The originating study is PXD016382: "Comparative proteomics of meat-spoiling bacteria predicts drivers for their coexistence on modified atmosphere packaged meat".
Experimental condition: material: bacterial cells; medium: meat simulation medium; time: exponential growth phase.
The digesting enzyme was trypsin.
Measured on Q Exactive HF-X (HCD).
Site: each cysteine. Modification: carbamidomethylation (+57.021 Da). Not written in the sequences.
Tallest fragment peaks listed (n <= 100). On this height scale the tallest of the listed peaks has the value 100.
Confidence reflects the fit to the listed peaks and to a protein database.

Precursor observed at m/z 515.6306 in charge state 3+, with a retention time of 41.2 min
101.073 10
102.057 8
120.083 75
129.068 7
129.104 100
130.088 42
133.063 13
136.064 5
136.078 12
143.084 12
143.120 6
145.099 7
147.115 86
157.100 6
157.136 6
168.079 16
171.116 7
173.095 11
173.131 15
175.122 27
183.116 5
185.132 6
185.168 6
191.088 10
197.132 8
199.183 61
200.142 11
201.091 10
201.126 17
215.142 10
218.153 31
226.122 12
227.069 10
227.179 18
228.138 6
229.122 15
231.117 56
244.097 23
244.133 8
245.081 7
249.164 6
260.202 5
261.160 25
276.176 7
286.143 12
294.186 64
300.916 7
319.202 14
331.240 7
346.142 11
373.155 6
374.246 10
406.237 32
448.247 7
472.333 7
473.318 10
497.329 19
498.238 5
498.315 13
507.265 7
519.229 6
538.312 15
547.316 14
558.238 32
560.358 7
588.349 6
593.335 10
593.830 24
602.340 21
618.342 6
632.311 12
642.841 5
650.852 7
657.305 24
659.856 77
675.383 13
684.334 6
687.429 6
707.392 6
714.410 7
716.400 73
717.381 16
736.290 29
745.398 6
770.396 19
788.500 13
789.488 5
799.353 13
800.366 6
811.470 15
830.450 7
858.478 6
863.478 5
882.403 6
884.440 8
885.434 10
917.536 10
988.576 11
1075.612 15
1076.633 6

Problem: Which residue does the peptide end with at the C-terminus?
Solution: Lysine (K)

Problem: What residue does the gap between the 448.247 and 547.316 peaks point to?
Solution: The residue matching the gap of 99.069 is valine (V), residue mass 99.068.

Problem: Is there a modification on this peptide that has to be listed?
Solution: No, none.

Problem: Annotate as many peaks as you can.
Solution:
147.115  y1
218.153  y2
319.202  y3
448.247  y4
547.316  y5
788.500  y7
917.536  y8
988.576  y9
1075.612  y10
538.312  y10++
602.340  y11++
659.856  y12++
716.400  y13++
227.179  b2
129.104  y1-H2O
130.088  y1-NH3
200.142  y2-H2O
201.126  y2-NH3
593.335  y11-H2O++
593.830  y11-NH3++
650.852  y12-H2O++
707.392  y13-H2O++
199.183  a2
101.073  imm Q
102.057  imm E

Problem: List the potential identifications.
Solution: {"ILDQSAEKIVETAK": 0.99}

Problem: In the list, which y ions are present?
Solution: y1, y2, y3, y4, y5, y7, y8, y9, y10, y11, y12 and y13.

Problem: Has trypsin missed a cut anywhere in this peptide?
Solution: The number of missed sites is 1: after K8.